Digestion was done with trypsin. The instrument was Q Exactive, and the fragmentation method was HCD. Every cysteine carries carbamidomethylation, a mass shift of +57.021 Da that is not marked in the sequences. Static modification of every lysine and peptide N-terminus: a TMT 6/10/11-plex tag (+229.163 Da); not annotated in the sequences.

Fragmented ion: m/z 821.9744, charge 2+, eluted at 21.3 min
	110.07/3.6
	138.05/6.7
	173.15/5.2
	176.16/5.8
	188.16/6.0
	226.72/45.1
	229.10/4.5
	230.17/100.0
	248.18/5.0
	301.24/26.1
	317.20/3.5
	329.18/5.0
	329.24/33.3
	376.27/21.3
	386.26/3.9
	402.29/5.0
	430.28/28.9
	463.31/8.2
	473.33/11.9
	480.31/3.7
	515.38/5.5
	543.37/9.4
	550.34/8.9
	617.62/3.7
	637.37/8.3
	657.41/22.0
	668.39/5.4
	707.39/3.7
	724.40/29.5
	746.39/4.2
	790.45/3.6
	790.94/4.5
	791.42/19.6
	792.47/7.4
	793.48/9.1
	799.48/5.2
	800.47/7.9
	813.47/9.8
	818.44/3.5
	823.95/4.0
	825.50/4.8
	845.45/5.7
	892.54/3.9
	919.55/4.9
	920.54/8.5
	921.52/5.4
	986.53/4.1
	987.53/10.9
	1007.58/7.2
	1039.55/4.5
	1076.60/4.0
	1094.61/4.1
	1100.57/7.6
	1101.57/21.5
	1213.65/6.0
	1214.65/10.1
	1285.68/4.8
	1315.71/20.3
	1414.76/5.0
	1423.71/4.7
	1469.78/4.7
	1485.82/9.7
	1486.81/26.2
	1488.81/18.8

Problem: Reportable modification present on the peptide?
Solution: No, none.

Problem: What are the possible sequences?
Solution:
  VTINYVSSSSK (90%)

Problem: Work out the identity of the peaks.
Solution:
230.17 → cleaved tag
301.24 → a1
329.18 → int TIN
329.24 → b1
376.27 → y1
402.29 → a2
430.28 → b2
463.31 → y2
515.38 → a3
543.37 → b3
550.34 → y3
637.37 → y4
657.41 → b4
724.40 → y5
813.47 → prec-NH3++
919.55 → b6
986.53 → y7
1100.57 → y8
1213.65 → y9

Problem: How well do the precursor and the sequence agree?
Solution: Since the calculated m/z is 821.9744, the error works out to -0.1 ppm.

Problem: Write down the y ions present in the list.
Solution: y1, y2, y3, y4, y5, y7, y8 and y9.